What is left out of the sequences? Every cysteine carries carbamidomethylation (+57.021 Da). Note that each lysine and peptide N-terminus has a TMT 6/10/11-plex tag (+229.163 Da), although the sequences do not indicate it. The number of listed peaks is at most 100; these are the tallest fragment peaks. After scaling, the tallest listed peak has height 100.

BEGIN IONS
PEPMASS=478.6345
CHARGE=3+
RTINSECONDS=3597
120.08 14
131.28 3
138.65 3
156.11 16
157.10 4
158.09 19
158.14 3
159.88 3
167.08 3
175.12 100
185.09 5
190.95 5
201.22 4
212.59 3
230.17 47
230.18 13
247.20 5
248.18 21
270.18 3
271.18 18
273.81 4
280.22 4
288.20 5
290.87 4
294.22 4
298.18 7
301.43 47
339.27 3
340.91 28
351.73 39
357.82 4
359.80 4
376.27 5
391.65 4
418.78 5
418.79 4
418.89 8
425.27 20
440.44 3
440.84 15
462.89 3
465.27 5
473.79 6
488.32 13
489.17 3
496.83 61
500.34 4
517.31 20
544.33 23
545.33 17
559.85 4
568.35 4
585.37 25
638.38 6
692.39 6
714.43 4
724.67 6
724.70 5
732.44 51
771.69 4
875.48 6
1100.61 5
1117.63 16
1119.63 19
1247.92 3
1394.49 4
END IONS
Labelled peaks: [(175.12, "y1"), (288.20, "y2"), (488.32, "y4"), (585.37, "y5"), (732.44, "y6"), (294.22, "b1^2+"), (351.73, "b2^2+"), (425.27, "b3^2+"), (473.79, "b4^2+"), (517.31, "b5^2+"), (158.09, "y1-17"), (271.18, "y2-17"), (568.35, "y5-17"), (714.43, "y6-18"), (465.27, "b4-17^2+"), (157.10, "PS-28 internal"), (167.08, "PS-18 internal"), (185.09, "PS internal"), (298.18, "PSI internal"), (120.08, "immonium F"), (230.17, "cleaved tag")]
Ranked matches:
#1 KDFPSILR (99%)
Elemental formula: C61[13C]8H114N14[15N]2O16
Mass error: +0.6 ppm
Intensity explained: 50%
Protein: Myeloid differentiation primary response protein MyD88 (Myd88, P22366)
Residues: 262-269
Measured neutral mass: 1432.882 Da
Order not shown by the fragments: none

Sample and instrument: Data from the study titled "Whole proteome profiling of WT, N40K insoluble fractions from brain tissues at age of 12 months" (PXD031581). Taxon: Mus musculus. Proteolytic enzyme: trypsin. Fragmentation: HCD; instrument: Q Exactive HF.